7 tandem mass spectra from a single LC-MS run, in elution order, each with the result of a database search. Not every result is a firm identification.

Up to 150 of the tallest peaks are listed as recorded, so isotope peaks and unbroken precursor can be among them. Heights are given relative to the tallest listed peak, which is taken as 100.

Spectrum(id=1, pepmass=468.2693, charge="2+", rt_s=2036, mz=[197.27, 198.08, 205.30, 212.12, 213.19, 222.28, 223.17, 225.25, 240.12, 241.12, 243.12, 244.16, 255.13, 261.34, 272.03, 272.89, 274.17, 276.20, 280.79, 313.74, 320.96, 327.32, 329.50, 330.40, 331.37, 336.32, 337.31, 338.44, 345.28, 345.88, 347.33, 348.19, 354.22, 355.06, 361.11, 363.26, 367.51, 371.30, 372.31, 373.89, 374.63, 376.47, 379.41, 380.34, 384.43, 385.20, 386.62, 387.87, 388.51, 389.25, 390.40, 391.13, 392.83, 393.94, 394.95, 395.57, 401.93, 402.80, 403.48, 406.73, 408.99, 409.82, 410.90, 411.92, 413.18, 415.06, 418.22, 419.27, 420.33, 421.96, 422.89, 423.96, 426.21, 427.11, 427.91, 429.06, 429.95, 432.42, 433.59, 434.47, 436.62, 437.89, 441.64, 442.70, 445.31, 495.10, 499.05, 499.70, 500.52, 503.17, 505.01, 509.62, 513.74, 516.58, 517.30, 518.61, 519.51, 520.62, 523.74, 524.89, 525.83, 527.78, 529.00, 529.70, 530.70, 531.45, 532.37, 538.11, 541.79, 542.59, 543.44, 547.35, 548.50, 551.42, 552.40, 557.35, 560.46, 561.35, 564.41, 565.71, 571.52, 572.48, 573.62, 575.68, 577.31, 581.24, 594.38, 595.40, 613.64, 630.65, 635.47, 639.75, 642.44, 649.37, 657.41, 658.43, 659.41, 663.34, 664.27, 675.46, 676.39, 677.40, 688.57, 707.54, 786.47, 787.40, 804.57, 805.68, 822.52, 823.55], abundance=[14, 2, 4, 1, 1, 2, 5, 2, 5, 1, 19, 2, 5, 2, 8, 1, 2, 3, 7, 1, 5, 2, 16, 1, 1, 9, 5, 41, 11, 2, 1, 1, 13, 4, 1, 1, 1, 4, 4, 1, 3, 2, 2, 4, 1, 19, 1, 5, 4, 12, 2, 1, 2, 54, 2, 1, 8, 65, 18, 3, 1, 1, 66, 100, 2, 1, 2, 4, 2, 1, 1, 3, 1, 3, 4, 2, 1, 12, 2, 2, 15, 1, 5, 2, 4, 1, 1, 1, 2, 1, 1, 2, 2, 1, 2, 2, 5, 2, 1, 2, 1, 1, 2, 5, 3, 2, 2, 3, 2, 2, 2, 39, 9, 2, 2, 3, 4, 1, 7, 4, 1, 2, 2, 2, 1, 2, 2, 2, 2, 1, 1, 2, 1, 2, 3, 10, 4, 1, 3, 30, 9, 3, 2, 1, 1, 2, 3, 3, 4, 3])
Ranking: {"DRFKKEI": "99%"}
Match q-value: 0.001; Protein's organism: Schizosaccharomyces pombe; Residues the ladder does not order: none
Matched peaks: 389.25 y3; 410.90 y6++; 272.03 b2; 419.27 b3; 547.35 b4; 675.46 b5; 338.44 b5++; 804.57 b6; 402.80 b6++; 243.12 y2-H2O; 371.30 y3-H2O; 255.13 b2-NH3; 657.41 b5-H2O; 658.43 b5-NH3; 787.40 b6-NH3; 390.40 y3 isotope; 548.50 b4 isotope; 659.41 b5-NH3 isotope; 676.39 b5 isotope

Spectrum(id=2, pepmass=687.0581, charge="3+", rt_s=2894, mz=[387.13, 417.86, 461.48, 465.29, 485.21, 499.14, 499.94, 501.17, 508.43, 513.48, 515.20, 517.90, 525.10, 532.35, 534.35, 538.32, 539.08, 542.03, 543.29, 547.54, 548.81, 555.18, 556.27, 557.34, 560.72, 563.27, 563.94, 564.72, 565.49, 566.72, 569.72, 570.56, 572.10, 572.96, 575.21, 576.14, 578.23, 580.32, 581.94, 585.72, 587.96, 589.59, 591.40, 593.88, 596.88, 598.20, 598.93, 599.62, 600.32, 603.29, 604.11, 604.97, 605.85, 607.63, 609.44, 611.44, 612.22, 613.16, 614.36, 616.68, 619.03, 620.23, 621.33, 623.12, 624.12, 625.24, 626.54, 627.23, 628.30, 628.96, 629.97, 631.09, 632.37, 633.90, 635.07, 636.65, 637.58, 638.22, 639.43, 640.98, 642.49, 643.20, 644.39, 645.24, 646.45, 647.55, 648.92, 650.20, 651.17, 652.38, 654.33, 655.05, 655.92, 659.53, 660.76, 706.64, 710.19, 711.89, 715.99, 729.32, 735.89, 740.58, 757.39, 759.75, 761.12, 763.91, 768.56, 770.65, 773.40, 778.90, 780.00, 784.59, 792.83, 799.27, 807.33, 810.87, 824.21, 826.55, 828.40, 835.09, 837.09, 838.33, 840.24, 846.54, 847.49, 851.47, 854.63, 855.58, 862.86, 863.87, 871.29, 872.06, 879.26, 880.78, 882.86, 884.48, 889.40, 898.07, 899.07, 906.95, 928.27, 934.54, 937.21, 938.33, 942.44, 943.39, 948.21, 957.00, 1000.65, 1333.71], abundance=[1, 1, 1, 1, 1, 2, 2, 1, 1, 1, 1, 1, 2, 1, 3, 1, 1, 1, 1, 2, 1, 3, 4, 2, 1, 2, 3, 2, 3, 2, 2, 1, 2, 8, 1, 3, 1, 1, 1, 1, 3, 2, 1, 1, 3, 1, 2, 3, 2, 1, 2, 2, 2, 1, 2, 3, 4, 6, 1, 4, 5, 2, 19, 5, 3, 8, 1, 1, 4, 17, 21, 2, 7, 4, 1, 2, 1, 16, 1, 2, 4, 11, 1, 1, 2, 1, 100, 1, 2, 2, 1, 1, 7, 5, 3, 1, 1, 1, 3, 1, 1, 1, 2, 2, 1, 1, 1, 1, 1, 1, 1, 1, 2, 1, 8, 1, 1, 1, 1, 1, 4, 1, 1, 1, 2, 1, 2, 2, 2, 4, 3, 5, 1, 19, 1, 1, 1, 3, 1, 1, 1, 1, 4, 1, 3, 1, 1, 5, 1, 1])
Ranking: {"DAISNKIRKTGRKLSGSVE": "99%"}
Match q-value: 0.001; Protein's organism: Schizosaccharomyces pombe; Residues the ladder does not order: N5-K6, R8-V18
Matched peaks: 659.53 y12++; 715.99 y13++; 837.09 y15++; 880.78 y16++; 937.21 y17++; 648.92 y18+++; 638.22 b18+++; 643.20 y18-NH3+++ or y18-H2O+++

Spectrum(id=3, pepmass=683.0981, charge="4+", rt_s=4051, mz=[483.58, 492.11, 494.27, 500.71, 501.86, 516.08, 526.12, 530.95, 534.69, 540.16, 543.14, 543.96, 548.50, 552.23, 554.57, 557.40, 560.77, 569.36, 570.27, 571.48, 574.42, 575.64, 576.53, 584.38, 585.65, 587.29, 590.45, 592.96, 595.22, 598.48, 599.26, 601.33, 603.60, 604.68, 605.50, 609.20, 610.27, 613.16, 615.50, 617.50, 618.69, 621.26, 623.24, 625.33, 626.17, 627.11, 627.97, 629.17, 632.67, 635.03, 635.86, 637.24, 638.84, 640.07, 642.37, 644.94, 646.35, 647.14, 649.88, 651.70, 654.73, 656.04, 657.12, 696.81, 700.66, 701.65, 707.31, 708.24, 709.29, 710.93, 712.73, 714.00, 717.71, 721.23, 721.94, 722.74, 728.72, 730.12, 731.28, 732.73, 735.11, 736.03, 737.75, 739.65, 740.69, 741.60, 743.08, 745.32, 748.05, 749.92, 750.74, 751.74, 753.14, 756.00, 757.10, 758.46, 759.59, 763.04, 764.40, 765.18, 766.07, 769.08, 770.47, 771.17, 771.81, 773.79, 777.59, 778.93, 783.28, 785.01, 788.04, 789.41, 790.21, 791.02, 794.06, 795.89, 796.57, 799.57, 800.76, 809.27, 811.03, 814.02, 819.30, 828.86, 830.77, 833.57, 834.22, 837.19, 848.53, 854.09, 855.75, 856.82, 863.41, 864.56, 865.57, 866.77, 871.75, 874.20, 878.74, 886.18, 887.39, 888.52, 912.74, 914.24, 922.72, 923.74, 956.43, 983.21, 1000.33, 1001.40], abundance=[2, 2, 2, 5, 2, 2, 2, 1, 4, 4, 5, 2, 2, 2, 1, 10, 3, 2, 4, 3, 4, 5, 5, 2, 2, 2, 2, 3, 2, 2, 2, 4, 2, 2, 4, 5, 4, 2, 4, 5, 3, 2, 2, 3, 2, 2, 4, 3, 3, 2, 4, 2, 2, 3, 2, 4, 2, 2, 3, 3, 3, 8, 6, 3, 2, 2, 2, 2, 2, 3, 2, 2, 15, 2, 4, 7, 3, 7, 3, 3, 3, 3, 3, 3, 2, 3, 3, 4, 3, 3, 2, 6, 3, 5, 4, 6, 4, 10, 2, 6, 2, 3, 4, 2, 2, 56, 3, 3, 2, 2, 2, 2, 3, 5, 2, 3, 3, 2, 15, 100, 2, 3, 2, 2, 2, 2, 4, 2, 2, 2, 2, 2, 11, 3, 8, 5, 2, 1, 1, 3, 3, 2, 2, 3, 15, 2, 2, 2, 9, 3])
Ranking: {"DDLKNNGENIASLQTEIEKKRAEN": "99%"}
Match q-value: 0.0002; Protein's organism: Schizosaccharomyces pombe; Residues the ladder does not order: D1-E8, S12-N24
Matched peaks: 773.79 y13++; 809.27 y14++; 922.72 y16++; 1000.33 b9; 557.40 b10++; 863.41 b16-NH3++ or b16-H2O++; 1001.40 b9 isotope

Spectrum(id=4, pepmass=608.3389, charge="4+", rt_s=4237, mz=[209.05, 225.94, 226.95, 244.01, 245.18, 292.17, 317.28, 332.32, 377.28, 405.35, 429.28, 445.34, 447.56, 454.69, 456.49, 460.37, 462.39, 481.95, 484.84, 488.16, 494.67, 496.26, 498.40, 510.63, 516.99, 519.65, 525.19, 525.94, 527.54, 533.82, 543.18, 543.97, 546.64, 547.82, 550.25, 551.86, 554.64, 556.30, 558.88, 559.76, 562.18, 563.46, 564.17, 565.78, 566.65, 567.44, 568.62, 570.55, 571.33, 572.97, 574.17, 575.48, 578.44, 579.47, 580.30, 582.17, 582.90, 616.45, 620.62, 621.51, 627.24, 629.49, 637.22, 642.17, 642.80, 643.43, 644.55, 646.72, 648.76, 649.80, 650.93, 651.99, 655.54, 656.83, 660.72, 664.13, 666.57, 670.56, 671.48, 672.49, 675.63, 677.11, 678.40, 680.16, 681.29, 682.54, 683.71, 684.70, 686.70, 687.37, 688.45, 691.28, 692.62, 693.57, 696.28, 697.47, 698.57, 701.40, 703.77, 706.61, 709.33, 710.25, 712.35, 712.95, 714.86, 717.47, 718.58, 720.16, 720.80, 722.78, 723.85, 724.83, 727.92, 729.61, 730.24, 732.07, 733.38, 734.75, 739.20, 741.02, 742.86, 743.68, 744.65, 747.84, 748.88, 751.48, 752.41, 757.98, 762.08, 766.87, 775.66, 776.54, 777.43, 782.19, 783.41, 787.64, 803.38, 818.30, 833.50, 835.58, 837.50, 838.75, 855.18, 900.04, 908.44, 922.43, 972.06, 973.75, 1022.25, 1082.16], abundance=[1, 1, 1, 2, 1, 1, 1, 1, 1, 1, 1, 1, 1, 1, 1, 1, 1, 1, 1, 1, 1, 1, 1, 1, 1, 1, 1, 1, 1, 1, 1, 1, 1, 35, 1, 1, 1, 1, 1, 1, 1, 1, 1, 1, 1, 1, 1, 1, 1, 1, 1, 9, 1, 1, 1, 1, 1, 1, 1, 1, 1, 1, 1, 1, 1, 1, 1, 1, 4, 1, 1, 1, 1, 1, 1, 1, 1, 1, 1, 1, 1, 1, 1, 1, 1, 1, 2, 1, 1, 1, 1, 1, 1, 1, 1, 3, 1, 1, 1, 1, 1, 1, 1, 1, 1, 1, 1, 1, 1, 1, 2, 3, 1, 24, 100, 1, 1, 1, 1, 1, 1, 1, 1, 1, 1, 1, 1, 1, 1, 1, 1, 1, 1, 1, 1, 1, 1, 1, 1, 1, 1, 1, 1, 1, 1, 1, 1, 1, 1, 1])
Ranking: {"DQPFGSPKITKDGVTVARSVSLK": "60%", "another sequence or form": "40%"}
Matched peaks: 697.47 y20+++; 244.01 b2; 723.85 y21-H2O+++; 575.48 b17-H2O+++; 729.61 b7 or y21+++

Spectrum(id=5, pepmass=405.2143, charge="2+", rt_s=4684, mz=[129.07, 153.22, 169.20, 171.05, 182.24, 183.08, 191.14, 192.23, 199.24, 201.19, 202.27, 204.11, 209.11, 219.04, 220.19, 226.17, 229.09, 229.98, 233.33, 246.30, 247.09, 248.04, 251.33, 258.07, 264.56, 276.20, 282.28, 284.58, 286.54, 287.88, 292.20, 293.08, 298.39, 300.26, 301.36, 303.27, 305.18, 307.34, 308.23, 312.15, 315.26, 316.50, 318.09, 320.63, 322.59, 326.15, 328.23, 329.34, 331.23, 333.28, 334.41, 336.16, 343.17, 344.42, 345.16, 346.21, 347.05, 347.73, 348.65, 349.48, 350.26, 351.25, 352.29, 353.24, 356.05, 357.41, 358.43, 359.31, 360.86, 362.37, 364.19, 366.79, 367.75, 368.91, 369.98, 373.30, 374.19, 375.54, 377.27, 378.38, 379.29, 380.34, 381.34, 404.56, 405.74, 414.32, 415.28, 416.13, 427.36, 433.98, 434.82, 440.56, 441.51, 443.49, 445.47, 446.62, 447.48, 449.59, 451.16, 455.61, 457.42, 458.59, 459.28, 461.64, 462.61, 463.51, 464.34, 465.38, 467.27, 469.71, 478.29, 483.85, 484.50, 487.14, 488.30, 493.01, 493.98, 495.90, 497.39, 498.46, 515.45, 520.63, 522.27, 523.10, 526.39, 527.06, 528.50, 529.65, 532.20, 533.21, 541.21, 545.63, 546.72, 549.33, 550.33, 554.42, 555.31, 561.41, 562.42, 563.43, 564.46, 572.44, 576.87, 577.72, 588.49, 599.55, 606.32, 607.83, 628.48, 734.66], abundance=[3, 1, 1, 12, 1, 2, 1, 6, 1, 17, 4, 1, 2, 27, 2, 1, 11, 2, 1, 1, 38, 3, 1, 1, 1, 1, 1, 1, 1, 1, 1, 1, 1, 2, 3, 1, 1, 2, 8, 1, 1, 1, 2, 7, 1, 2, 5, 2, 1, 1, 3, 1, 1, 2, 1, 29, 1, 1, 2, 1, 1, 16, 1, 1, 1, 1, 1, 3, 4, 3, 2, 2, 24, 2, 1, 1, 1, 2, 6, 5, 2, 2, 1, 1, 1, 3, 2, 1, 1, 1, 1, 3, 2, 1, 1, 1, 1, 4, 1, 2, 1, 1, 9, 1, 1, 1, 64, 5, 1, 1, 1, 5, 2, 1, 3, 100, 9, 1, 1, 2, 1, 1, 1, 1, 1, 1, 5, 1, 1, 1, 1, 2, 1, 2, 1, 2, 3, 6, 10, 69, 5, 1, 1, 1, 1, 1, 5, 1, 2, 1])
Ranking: {"DMVIFKG": "99%"}
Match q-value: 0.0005; Protein's organism: Schizosaccharomyces pombe; Residues the ladder does not order: D1-M2
Matched peaks: 351.25 y3; 464.34 y4; 563.43 y5; 247.09 b2; 346.21 b3; 459.28 b4; 606.32 b5; 367.75 b6++; 229.09 b2-H2O; 328.23 b3-H2O; 219.04 a2; 352.29 y3 isotope; 465.38 y4 isotope; 564.46 y5 isotope

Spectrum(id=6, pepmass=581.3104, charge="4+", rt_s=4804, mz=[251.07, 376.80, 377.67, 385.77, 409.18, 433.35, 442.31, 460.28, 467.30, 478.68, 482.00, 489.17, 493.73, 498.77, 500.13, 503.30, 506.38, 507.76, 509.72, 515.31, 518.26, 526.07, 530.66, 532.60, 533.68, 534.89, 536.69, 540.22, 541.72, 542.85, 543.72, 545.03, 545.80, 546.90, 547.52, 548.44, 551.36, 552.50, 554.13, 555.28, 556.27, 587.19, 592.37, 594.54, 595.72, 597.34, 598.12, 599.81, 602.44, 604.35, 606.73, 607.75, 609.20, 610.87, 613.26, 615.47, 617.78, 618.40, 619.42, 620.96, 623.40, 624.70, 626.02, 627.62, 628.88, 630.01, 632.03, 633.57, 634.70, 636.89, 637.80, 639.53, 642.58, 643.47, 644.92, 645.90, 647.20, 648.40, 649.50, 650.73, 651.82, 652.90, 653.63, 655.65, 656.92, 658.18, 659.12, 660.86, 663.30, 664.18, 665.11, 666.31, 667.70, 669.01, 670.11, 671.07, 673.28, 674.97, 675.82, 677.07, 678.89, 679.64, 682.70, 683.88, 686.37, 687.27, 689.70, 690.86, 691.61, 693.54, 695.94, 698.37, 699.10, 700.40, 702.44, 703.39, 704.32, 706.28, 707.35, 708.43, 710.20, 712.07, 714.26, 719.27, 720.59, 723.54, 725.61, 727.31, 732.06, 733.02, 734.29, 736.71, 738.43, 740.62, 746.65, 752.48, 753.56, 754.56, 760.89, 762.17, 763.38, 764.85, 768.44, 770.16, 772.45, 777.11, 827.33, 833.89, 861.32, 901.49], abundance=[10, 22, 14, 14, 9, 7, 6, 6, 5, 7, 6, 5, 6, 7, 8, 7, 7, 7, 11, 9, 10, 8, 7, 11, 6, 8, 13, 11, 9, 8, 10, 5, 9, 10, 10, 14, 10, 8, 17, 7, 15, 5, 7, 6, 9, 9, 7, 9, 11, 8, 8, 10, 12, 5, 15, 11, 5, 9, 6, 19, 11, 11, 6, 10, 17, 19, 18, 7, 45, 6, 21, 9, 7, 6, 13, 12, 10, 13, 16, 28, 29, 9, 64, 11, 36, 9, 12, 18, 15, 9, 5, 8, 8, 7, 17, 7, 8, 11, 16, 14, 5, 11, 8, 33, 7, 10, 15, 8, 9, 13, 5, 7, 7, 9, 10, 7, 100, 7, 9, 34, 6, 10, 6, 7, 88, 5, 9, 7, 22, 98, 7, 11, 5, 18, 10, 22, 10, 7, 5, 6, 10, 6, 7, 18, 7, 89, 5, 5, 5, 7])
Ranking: {"DGRGNYVVHQPSEIPTAIKALG": "98%"}
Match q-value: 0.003; Protein's organism: Schizosaccharomyces pombe; Residues the ladder does not order: D1-Y6, V7-E13, T16-G22
Matched peaks: 673.28 y7; 663.30 b6; 720.59 b13++; 777.11 b14++

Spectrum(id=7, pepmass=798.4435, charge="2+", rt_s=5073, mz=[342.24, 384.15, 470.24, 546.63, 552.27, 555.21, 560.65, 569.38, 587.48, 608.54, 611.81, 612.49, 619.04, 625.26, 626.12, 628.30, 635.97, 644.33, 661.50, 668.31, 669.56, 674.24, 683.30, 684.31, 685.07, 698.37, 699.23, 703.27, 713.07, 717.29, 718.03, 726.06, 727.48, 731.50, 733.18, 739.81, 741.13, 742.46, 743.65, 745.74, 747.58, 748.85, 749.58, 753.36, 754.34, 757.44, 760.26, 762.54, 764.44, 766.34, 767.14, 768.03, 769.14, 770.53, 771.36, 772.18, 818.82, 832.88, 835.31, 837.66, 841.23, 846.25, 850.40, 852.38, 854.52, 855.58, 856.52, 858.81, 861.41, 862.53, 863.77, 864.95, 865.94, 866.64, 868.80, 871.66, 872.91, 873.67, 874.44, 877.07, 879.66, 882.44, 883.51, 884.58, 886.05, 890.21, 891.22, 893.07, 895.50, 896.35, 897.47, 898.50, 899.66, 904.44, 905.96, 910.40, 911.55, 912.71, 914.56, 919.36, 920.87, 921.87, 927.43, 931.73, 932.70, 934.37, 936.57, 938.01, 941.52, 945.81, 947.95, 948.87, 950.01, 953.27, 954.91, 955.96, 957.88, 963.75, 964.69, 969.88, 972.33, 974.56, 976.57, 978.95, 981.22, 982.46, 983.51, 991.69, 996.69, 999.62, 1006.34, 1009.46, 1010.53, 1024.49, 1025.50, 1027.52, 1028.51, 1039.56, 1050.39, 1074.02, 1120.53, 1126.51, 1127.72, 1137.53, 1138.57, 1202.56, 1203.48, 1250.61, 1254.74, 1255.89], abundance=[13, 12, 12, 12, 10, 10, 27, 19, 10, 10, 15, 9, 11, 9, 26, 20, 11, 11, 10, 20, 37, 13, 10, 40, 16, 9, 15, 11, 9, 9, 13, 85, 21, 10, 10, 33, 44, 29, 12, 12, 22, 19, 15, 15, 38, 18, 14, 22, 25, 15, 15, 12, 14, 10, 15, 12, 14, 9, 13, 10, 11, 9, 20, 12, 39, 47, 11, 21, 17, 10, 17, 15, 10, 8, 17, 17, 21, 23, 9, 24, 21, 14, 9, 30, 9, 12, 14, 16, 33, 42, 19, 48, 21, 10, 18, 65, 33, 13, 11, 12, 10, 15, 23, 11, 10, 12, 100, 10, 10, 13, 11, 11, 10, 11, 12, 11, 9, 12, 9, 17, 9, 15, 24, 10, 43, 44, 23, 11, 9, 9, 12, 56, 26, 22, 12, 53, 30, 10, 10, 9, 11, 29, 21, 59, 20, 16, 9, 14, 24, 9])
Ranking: {"DIIQVERKGYYIV": "99%"}
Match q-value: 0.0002; Protein's organism: Schizosaccharomyces pombe; Residues the ladder does not order: Y11-V13
Matched peaks: 742.46 y6; 898.50 y7; 1027.52 y8; 1126.51 y9; 1254.74 y10; 684.31 y11++; 741.13 y12++; 342.24 b3; 470.24 b4; 569.38 b5; 698.37 b6; 854.52 b7; 982.46 b8; 1039.56 b9; 1202.56 b10; 552.27 b5-NH3; 743.65 y6 isotope; 899.66 y7 isotope; 983.51 b8 isotope; 1028.51 y8 isotope; 1203.48 b10 isotope; 1255.89 y10 isotope

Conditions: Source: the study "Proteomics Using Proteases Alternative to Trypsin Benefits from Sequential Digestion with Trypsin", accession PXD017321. The sample was taken from Schizosaccharomyces pombe OY26. The sample: strain: oy26; material: whole cell lysate; extract: in-gel digest with AspN. The peptides result from digestion with Asp-N. Spectra from LTQ Orbitrap Elite, fragmentation method CID. MS2 resolution: low (0.5 m/z tolerance).